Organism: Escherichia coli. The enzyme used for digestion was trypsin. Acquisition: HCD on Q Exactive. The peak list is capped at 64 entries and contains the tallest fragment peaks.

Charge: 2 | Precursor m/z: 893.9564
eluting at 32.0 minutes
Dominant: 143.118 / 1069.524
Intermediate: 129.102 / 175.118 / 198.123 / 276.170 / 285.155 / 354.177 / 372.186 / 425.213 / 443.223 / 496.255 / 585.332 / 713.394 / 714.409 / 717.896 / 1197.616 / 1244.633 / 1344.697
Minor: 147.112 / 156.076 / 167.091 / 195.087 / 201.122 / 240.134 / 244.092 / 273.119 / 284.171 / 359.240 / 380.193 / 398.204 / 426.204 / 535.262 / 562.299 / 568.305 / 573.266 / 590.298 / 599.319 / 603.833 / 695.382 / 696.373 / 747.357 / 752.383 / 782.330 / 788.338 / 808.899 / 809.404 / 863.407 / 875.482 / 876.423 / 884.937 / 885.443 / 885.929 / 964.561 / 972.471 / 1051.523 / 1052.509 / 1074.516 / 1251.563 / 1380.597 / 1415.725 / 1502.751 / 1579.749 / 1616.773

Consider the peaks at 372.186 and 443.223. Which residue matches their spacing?
A difference of 71.037 is observed; it matches alanine (A), residue mass 71.037.

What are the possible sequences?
{"[+57.0215]-LNSAFKPSGDQPEAIR": "high, 85%"}

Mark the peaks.
ion	m/z
a1+	143.118
y1+	175.118
int DQ	244.092
int NSA	273.119
int FK	276.170
b2+	285.155
b3-H2O+	354.177
y3+	359.240
b3+	372.186
b4-H2O+	425.213
b4-NH3+	426.204
b4+	443.223
y10++	535.262
a5+	562.299
y5-NH3+	568.305
b5-NH3+	573.266
y5+	585.332
b5+	590.298
y11++	599.319
y6-H2O+	695.382
y6-NH3+	696.373
y6+	713.394
y15++	808.899
y15++ M+1	809.404
prec-H2O++	884.937
y8+	885.443
y9+	972.471
y10-H2O+	1051.523
y10-NH3+	1052.509
y10+	1069.524
b10+	1074.516
y11+	1197.616
y12+	1344.697
y13+	1415.725
y14+	1502.751